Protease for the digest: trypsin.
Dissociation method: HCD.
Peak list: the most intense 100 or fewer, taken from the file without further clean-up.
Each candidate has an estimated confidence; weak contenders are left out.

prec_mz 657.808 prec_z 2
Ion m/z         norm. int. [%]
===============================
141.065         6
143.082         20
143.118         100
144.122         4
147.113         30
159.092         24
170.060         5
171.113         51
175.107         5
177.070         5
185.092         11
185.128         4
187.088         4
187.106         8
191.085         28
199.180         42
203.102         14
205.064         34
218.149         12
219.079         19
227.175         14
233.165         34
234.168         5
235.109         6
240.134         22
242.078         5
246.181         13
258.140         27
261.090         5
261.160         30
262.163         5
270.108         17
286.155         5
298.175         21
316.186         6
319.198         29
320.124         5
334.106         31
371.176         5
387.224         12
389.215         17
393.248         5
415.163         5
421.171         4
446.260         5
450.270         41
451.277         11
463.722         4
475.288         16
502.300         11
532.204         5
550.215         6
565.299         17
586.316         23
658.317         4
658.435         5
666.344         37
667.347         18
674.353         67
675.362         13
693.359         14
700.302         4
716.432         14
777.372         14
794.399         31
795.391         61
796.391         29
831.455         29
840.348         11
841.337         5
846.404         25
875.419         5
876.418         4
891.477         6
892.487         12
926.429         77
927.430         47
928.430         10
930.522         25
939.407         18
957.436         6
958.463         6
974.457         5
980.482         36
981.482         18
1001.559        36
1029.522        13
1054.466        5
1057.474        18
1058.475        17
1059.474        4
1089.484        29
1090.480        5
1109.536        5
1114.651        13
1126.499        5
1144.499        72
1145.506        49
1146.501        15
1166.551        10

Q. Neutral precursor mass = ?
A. 1313.601 Da, found by subtracting 1.00728 from the m/z and multiplying the difference by 2.

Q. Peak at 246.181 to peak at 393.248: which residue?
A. A difference of 147.067 is observed; it matches phenylalanine (F), residue mass 147.068.

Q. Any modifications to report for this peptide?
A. No, nothing to report.

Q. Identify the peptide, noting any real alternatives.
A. {"AVSMMETDGFVK": "almost certain, 99%"}

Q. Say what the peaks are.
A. 143.118 -> a2, 926.429 -> y8, 1144.499 -> y10, 795.391 -> y7, 171.113 -> b2, 1145.506 -> y10 isotope, 927.430 -> y8 isotope, 450.270 -> y4, 666.344 -> y6, 147.113 -> y1, 796.391 -> y7 isotope, 258.140 -> b3, 240.134 -> b3-18, 667.347 -> y6 isotope, 1057.474 -> y9, 565.299 -> y5, 1058.475 -> y9 isotope, 1146.501 -> y10 2nd isotope, 777.372 -> y7-18, 246.181 -> y2, 451.277 -> y4 isotope, 928.430 -> y8 2nd isotope, 1126.499 -> y10-18, 371.176 -> b4-18, 393.248 -> y3, 320.124 -> internal DGF, 421.171 -> internal TDGF, 144.122 -> a2 isotope, 463.722 -> y8^2, 1059.474 -> y9 2nd isotope

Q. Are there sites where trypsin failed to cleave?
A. None were missed.

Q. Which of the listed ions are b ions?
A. b2 and b3.

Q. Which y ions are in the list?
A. y1, y2, y3, y4, y5, y6, y7, y8, y9 and y10.